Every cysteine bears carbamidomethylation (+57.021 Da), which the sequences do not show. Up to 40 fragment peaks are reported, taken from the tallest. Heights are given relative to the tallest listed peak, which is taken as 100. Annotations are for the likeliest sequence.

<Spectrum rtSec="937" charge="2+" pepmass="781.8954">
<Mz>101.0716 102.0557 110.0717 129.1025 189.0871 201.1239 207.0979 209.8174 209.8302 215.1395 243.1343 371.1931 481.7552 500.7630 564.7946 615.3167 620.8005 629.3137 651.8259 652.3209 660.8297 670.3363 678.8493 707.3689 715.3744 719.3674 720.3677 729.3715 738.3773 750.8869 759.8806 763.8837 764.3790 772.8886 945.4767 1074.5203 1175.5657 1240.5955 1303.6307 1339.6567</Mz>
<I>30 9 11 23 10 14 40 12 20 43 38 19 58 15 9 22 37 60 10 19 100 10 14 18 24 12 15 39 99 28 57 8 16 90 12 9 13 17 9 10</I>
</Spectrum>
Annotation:
m/z 101.0716: imm(Q)
m/z 102.0557: imm(E)
m/z 189.0871: y2-H2O
m/z 201.1239: int(VT)
m/z 207.0979: y2
m/z 215.1395: a2
m/z 243.1343: b2
m/z 371.1931: b3
m/z 481.7552: y8++
m/z 500.7630: b8++
m/z 564.7946: b9++
m/z 620.8005: b10-NH3++
m/z 629.3137: b10++
m/z 651.8259: y11-H2O++
m/z 652.3209: y11-NH3++
m/z 660.8297: y11++
m/z 670.3363: b11-NH3++
m/z 678.8493: b11++
m/z 719.3674: y6
m/z 720.3677: b12-H2O++
m/z 729.3715: b12++
m/z 772.8886: p-H2O++
m/z 945.4767: y8-NH3
m/z 1074.5203: y9-NH3
m/z 1175.5657: y10-NH3
m/z 1240.5955: b10-NH3
m/z 1303.6307: y11-NH3
m/z 1339.6567: b11-NH3
Match: LEQTESRRQEVTS, confident
Modifications: none
Chemical formula: C62H107N21O26
Theoretical neutral mass: 1561.7696 Da
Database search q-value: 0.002
Specificity: one end was not made by the enzyme

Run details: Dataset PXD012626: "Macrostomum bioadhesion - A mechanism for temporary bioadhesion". Organism(s): Macrostomum lignano. Experimental condition: strain: DV1; material: tail tissue; extract: deglycosylated. Proteolysis was carried out with Lys-N. Fragmentation was carried out by HCD, with Q Exactive as the instrument.